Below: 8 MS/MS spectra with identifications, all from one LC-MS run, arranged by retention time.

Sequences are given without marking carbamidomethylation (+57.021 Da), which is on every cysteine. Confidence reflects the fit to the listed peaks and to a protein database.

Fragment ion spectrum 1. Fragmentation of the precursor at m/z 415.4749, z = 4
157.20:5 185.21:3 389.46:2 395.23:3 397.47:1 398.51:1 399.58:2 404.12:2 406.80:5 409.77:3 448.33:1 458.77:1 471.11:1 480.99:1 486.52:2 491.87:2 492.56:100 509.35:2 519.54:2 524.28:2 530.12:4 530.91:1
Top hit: AITHM(ox)EGDKLVSTIK
How sure: 0.90
Precursor mass error: -0.2 ppm; Cleavages seen: 1 of 14
Peaks accounted for:
| m/z | ion |
|---|---|
| 157.20 | a2 |
| 185.21 | b2 |
| 492.56 | y13+++ |

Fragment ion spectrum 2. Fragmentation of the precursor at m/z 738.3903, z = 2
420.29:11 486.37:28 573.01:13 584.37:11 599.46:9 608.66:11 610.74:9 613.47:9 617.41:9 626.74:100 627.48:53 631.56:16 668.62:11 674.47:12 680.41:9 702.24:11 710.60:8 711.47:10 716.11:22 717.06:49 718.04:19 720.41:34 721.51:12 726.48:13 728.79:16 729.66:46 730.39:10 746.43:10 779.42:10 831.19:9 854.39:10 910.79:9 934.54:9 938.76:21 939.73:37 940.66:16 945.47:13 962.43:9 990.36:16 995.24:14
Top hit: VEANQTSFLPIEK
How sure: 0.90
Precursor mass error: -0.5 ppm; Cleavages seen: 4 of 12
Peaks accounted for:
| m/z | ion |
|---|---|
| 486.37 | y4 |
| 599.46 | y5 |
| 729.66 | p-H2O++ |
| 730.39 | b7 |
| 746.43 | y6 |
| 934.54 | y8 |
| 990.36 | b9 |

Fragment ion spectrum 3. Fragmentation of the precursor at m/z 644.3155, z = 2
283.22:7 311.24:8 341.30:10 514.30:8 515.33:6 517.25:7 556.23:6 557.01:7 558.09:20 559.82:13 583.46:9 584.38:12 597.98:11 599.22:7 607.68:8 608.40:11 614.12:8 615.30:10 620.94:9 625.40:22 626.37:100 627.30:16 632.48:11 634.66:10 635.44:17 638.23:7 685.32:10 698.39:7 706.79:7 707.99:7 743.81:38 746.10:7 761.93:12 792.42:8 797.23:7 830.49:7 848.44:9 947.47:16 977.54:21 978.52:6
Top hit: YFFGWM(ox)VPPK
How sure: 0.90
Precursor mass error: +0.5 ppm; Cleavages seen: 4 of 9
Peaks accounted for:
| m/z | ion |
|---|---|
| 283.22 | a2 |
| 311.24 | b2 |
| 341.30 | y3 |
| 515.33 | b4 |
| 635.44 | p-H2O++ |
| 848.44 | b6 |
| 947.47 | b7 |
| 977.54 | y8 |
| 978.52 | y8 M+1 |

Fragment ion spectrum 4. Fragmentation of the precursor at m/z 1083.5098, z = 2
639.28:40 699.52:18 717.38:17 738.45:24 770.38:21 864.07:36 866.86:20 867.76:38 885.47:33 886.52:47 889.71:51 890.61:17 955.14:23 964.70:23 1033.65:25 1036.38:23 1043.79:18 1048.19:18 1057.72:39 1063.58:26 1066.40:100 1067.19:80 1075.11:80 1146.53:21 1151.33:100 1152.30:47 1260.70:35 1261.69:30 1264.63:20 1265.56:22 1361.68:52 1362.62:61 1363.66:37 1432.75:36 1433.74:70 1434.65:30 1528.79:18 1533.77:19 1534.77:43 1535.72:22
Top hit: QYLDLTATNNFFVDDYAR
How sure: 0.90
Precursor mass error: -0.7 ppm; Cleavages seen: 8 of 17
Peaks accounted for:
| m/z | ion |
|---|---|
| 639.28 | y5 |
| 717.38 | b6-NH3 |
| 738.45 | y6 |
| 885.47 | y7 |
| 1146.53 | y9 |
| 1260.70 | y10 |
| 1261.69 | y10 M+1 |
| 1264.63 | b11-NH3 |
| 1361.68 | y11 |
| 1432.75 | y12 |
| 1533.77 | y13 |

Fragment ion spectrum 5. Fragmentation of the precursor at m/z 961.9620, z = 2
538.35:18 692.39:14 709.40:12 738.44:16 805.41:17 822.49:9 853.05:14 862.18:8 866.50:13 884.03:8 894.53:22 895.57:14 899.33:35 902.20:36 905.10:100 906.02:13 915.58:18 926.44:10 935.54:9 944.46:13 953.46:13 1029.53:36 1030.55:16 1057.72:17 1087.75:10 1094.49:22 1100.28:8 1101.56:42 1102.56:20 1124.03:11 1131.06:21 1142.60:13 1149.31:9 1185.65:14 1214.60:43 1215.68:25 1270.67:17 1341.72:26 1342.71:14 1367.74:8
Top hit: AFYNNVLGEYEEFVTK
How sure: 0.90
Precursor mass error: -0.2 ppm; Cleavages seen: 5 of 15
Peaks accounted for:
| m/z | ion |
|---|---|
| 692.39 | b6-NH3 |
| 709.40 | b6 |
| 805.41 | b7-NH3 |
| 822.49 | b7 |
| 853.05 | y14++ |
| 915.58 | y7 |
| 926.44 | y15++ |
| 1101.56 | y9 |
| 1102.56 | y9 M+1 |
| 1214.60 | y10 |
| 1215.68 | y10 M+1 |

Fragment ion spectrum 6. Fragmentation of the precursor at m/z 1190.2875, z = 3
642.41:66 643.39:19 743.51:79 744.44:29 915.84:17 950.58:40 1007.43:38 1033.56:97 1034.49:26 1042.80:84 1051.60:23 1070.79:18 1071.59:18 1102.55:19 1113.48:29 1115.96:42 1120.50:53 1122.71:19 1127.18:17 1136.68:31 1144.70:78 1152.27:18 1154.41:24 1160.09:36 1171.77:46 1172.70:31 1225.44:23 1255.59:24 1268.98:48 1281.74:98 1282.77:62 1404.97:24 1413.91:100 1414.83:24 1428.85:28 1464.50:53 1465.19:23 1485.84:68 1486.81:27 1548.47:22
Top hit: ASFANEDGQISPGSLLLAGAIAGM(ox)PAASLVTPADVIK
How sure: 0.90
Precursor mass error: -2.5 ppm; Cleavages seen: 10 of 36
Peaks accounted for:
| m/z | ion |
|---|---|
| 642.41 | y6 |
| 643.39 | y6 M+1 |
| 743.51 | y7 |
| 744.44 | y7 M+1 |
| 950.58 | b20++ |
| 1007.43 | b21++ |
| 1033.56 | b10 or b22-H2O++ |
| 1042.80 | b22++ or y10 |
| 1102.55 | b11-H2O |
| 1120.50 | b11 |
| 1144.70 | b24++ |
| 1225.44 | y26++ |
| 1268.98 | y27++ |
| 1281.74 | y13 |
| 1282.77 | y13 M+1 |
| 1404.97 | b30-H2O++ |
| 1413.91 | b30++ |
| 1428.85 | y14 |
| 1464.50 | b31++ |
| 1485.84 | y15 |
| 1486.81 | y15 M+1 |
| 1548.47 | b33++ |

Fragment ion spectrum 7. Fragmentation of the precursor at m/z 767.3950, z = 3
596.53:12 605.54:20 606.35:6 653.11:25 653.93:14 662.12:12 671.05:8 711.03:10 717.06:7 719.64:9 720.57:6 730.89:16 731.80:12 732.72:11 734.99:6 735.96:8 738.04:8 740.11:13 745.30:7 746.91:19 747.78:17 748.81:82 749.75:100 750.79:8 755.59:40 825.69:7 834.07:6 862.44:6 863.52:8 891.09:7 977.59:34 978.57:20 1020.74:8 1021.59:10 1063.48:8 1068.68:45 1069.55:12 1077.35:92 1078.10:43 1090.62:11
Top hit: RLVHQNSASDDAEASMISKLK
How sure: 0.90
Precursor mass error: +1.8 ppm; Cleavages seen: 2 of 20
Peaks accounted for:
| m/z | ion |
|---|---|
| 719.64 | y6 |
| 834.07 | y16++ |

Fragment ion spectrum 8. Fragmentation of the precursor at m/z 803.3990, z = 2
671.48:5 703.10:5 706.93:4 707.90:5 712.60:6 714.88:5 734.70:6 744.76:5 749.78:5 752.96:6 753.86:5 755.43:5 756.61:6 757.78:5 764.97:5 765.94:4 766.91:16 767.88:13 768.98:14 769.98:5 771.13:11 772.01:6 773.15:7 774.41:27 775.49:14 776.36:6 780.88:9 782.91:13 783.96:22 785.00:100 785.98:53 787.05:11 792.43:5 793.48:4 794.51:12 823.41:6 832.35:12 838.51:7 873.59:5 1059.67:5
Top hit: ISM(ox)QADAVGTEALQR
How sure: 0.90
Precursor mass error: +0.4 ppm; Cleavages seen: 3 of 14
Peaks accounted for:
| m/z | ion |
|---|---|
| 774.41 | y7 |
| 775.49 | y7 M+1 |
| 794.51 | p-H2O++ |
| 832.35 | b8 |
| 873.59 | y8 |
| 1059.67 | y10 |

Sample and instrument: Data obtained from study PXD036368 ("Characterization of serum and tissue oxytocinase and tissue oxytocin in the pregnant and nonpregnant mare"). The sample under study is from Equus caballus. The study characterizes oxytocinase (LNPEP) and oxytocin (OXT) in mares across reproductive states and tissues. For LC-MS/MS, SDS-PAGE gel bands at the expected molecular weights of LNPEP (about 115-150 kDa) and OXT (about 10-17 kDa) were excised from equine tissue extracts to confirm protein identity. The protease used was trypsin. Recorded on Orbitrap Fusion. MS2 resolution: low (0.5 m/z tolerance).